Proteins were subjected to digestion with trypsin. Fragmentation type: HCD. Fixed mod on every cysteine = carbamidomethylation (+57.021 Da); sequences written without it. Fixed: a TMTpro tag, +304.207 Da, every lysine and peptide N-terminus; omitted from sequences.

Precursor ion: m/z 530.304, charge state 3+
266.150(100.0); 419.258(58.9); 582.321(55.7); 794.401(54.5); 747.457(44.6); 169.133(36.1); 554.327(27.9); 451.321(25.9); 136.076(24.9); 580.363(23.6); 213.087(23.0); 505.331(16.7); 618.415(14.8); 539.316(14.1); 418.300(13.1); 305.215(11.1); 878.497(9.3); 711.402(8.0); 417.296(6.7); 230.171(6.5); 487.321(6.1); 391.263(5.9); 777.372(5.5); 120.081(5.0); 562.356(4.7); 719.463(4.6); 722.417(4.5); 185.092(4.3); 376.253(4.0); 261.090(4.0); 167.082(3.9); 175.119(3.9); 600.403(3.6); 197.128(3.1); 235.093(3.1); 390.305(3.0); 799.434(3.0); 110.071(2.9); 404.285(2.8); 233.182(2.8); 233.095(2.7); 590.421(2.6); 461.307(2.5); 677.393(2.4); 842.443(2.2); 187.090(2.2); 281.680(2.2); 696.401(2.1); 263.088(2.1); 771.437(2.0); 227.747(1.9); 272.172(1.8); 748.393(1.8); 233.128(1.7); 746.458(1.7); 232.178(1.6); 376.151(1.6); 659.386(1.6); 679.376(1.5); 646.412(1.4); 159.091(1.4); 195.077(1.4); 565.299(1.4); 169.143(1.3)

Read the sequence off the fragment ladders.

The neutral mass of the precursor (m/z 530.304, 3+) is 1587.890 Da.

y ions in order from the C-terminus, measured from water plus a proton (19.018):
y1 451.321: +432.303 = K(+304.21)
y2 580.363: +129.042 = E
y3 711.402: +131.039 = M
y4 842.443: +131.041 = M
What is left from the last y ion to MH+: 746.45 = unidentified residues

From the N-terminus, the b series, with one proton (1.007) as its origin:
b1 418.300: +417.293 = L/I with the terminal +304.21
b2 505.331: +87.031 = S
b3 618.415: +113.084 = L/I
b4 747.457: +129.042 = E
b5 878.497: +131.040 = M
From the end of the b ladder to the whole peptide (MH+, less water): 692.39 = unidentified residues

This spectrum was matched to ISLEMMEK, which has a computed mass of 1587.886 Da. The steps do not tell L from I, so the letters chosen there are not shown by the ladders.

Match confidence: high, 99%
Identified fragments:
ion	m/z
b4	747.457
y1	451.321
y2	580.363
b2	505.331
b3	618.415
b1	418.300
whole tag	305.215
b5	878.497
y3	711.402
b2-H2O	487.321
y2-H2O	562.356
a4	719.463
b3-H2O	600.403
a1	390.305
a3	590.421
y4	842.443
y2-H2O^2	281.680